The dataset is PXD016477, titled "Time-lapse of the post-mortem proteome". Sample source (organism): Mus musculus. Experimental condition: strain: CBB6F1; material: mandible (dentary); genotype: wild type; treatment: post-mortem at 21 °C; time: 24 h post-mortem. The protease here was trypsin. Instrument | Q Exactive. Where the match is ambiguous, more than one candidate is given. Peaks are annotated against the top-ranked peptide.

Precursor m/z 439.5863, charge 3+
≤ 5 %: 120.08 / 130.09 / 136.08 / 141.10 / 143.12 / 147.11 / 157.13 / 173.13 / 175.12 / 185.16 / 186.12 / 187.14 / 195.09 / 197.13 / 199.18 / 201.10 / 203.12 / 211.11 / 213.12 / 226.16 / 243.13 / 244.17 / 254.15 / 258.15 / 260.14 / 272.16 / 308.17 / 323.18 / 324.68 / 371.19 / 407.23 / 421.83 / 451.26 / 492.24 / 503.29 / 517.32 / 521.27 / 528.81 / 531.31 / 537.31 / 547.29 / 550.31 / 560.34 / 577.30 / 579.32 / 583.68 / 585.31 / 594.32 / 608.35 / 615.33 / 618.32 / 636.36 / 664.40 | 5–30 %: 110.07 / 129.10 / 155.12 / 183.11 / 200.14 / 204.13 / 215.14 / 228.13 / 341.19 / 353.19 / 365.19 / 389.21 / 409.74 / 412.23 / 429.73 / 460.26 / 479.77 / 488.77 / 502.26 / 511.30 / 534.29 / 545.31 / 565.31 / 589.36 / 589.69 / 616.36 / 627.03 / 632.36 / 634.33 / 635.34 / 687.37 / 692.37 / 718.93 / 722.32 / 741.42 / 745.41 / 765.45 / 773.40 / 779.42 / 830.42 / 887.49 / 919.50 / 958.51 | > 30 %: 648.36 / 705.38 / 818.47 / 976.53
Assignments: 147.11 -> y1 +K, 204.13 -> y2 +G, 341.19 -> y3 +H, 412.23 -> y4 +A, 511.30 -> y5 +V, 648.36 -> y6 +H, 324.68 -> y6(2+), 705.38 -> y7 +G, 353.19 -> y7(2+), 818.47 -> y8 +I, 409.74 -> y8(2+), 919.50 -> y9 +T, 460.26 -> y9(2+), 976.53 -> y10 +G, 488.77 -> y10(2+), 545.31 -> y11(2+) +I, 228.13 -> b2 +IN, 129.10 -> y1-18, 130.09 -> y1-17, 186.12 -> y2-18, 323.18 -> y3-18, 451.26 -> y9-18(2+), 479.77 -> y10-18(2+), 211.11 -> b2-17, 200.14 -> a2, 187.14 -> int. TI-28, 195.09 -> int. GH, 197.13 -> int. TI-18, 215.14 -> int. TI, 254.15 -> int. IGT-18, 272.16 -> int. IGT, 308.17 -> int. IGH, 365.19 -> int. GHVA, 110.07 -> immonium H
Call: INIGTIGHVAHGK
Est. probability: 99%
Also possible: n/a
Calculated mass: 1315.7361 Da; Share of listed intensity explained: 59%; Bond coverage: 11 of 12; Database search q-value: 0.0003; Cleavage: one end was not made by the enzyme; Order not shown by the fragments: I1-N2